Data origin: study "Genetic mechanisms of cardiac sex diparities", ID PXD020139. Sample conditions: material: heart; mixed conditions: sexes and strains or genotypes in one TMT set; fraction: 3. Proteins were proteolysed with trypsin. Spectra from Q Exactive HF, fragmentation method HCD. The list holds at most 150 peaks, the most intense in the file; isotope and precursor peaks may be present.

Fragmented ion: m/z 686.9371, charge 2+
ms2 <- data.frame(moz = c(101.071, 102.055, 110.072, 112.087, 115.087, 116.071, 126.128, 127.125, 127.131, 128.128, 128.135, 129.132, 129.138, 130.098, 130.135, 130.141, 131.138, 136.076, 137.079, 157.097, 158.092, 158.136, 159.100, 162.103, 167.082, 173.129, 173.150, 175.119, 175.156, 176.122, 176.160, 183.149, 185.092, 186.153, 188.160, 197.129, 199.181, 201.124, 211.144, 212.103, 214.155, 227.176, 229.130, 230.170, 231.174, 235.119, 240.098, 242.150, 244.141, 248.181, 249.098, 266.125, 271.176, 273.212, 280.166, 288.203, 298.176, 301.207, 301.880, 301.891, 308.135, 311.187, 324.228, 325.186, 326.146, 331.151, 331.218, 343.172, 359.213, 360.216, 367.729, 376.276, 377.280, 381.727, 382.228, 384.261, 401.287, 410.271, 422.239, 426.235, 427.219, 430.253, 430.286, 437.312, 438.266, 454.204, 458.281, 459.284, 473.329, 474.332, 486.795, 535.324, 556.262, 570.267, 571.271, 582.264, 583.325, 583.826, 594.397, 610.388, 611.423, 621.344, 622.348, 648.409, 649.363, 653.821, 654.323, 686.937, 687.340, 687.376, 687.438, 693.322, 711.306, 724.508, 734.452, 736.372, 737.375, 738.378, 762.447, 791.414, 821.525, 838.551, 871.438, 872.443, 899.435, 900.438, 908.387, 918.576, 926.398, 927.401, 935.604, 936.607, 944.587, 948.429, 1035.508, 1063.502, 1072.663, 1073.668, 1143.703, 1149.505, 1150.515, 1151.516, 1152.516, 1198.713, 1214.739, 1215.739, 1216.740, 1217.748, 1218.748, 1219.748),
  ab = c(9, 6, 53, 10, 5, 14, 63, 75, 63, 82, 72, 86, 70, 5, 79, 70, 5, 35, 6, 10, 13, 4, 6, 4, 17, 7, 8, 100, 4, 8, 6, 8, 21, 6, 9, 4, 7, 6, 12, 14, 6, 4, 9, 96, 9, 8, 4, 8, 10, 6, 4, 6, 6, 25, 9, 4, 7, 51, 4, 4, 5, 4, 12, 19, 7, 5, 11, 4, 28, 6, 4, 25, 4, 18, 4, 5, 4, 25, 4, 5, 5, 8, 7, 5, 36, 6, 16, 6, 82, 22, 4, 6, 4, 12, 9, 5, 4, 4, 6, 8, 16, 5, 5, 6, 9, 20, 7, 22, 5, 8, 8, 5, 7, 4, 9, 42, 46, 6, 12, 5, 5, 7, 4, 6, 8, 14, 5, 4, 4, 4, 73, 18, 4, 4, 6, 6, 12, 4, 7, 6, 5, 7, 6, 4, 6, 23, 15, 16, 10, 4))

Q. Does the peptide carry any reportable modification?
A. Yes, the peptide bears a TMT 6/10/11-plex tag on the N-terminus.

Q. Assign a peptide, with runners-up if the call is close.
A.
  [TMT6plex]-AHPNLPILIR (prob. 0.99)

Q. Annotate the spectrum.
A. 175.119 [y1]; 288.203 [y2]; 401.287 [y3]; 611.423 [y5]; 724.508 [y6]; 838.551 [y7]; 935.604 [y8]; 1072.663 [y9]; 301.207 [b1]; 438.266 [b2]; 535.324 [b3]; 649.363 [b4]; 762.447 [b5]; 381.727 [b5^2]; 430.253 [b6^2]; 486.795 [b7^2]; 158.092 [y1-NH3]; 271.176 [y2-NH3]; 384.261 [y3-NH3]; 594.397 [y5-NH3]; 821.525 [y7-NH3]; 918.576 [y8-NH3]; 273.212 [a1]; 410.271 [a2]; 734.452 [a5]; 686.937 [p^2]; 324.228 [LPI internal]; 325.186 [PNL internal]; 422.239 [PNLP internal]; 437.312 [LPIL internal]; 648.409 [PNLPIL internal]; 110.072 [imm(H)]; 112.087 [imm(R-NH3)]; 230.170 [whole tag]; 126.128 [reporter ion]; 127.125 [reporter ion]; 127.131 [reporter ion]; 128.128 [reporter ion]; 128.135 [reporter ion]; 129.132 [reporter ion]; 129.138 [reporter ion]; 130.135 [reporter ion]; 130.141 [reporter ion]; 131.138 [reporter ion]; 176.122 [y1 M+1]; 231.174 [whole tag M+1]; 382.228 [b5^2 M+1]; 687.438 [p^2 M+1]; 936.607 [y8 M+1]; 1073.668 [y9 M+1]

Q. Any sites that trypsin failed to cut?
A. None were missed.

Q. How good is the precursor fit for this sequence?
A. The computed m/z is 686.9349; the error is therefore +3.1 ppm.